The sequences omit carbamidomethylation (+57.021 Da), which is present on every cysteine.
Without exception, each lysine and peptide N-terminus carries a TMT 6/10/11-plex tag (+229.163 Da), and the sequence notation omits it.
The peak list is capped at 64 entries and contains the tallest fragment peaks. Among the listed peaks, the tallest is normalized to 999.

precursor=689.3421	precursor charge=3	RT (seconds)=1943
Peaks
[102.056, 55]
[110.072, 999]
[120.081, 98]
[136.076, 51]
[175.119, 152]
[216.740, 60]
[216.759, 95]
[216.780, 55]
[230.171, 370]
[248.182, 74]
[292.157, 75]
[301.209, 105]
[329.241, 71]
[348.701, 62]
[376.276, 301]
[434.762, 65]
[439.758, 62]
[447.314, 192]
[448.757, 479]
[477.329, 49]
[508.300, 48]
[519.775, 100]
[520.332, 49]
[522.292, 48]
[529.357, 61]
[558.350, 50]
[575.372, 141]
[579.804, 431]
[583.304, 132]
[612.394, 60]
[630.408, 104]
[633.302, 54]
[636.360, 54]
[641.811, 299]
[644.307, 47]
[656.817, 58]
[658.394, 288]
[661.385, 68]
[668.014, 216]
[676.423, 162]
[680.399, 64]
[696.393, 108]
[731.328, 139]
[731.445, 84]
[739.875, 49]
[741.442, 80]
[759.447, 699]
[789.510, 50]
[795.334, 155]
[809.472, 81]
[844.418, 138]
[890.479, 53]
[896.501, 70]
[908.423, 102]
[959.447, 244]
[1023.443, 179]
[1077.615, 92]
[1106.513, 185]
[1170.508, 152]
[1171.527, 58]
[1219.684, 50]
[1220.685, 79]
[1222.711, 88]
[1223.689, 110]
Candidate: VVTTEHFDLSQEM[+15.9949]ER
Match confidence: firm
Alternative assignments: nothing close
Calculated mass: 2064.9989 Da
Mass error: +2.7 ppm
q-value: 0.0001
Species: Rattus norvegicus
Fragment annotation: 175.119 y1, 795.334 y6, 908.423 y7, 1023.443 y8, 1170.508 y9, 329.241 b1, 529.357 b3, 630.408 b4, 759.447 b5, 896.501 b6, 448.757 b6++, 522.292 b7++, 579.804 b8++, 731.328 y6-CH4SO, 844.418 y7-CH4SO, 959.447 y8-CH4SO, 1106.513 y9-CH4SO, 612.394 b4-H2O, 741.442 b5-H2O, 439.758 b6-H2O++, 668.014 prec-CH4SO+++, 102.056 imm E, 110.072 imm H, 120.081 imm F, 230.171 cleaved tag

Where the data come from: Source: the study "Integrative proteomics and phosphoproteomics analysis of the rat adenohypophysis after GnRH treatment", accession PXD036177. Organism(s): Rattus norvegicus. The sample: material: adenohypophysis; multiplexed conditions: negative control and GnRH (gonadorelin) treated. The protease used was trypsin. Measured on Q Exactive HF (HCD).